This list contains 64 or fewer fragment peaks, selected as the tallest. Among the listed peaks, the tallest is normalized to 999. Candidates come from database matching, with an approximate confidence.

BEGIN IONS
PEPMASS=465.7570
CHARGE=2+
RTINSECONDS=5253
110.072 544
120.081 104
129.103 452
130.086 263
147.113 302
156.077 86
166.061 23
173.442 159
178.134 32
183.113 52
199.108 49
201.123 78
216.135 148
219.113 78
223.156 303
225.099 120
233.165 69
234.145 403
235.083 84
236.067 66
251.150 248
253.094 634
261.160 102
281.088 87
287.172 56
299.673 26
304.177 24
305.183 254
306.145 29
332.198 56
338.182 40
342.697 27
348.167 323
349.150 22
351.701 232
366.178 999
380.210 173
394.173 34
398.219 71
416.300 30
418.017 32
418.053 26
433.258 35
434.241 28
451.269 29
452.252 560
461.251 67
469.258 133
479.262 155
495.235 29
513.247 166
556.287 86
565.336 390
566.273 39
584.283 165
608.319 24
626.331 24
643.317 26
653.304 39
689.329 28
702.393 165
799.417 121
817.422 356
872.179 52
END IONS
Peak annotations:
110.072 → imm H
120.081 → imm F
129.103 → y1-H2O
130.086 → y1-NH3
147.113 → y1
201.123 → a2
216.135 → y2-H2O
219.113 → int. FA
223.156 → int. HI-CO
225.099 → int. DH-CO
233.165 → int. IF-CO
234.145 → y2
251.150 → int. HI
253.094 → int. DH
261.160 → int. IF
287.172 → y3-H2O
305.183 → y3
306.145 → int. FAS
332.198 → int. IFA
338.182 → a3
342.697 → y6-H2O++
348.167 → b3-H2O
351.701 → y6++
366.178 → b3
398.219 → int. HIF
434.241 → y4-H2O
451.269 → a4
452.252 → y4
461.251 → b4-H2O
469.258 → int. HIFA
479.262 → b4
513.247 → int. DHIF
565.336 → y5
608.319 → b5-H2O
626.331 → b5
702.393 → y6
799.417 → y7-H2O
817.422 → y7
Interpretation: IDHIFASK, probability 99%
Mods: none | Chemical formula: C43H67N11O12 | Explained intensity: 84% | Cleavages seen: 7 of 7 | Protein match: Serine/threonine-protein kinase Kist (UHMK1, Q8TAS1) | Location: 258-265 | Protein's organism: Homo sapiens | Order not shown by the fragments: none

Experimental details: Species: Homo sapiens. Digestion enzyme: none used. The mass spectrometer was Orbitrap Fusion.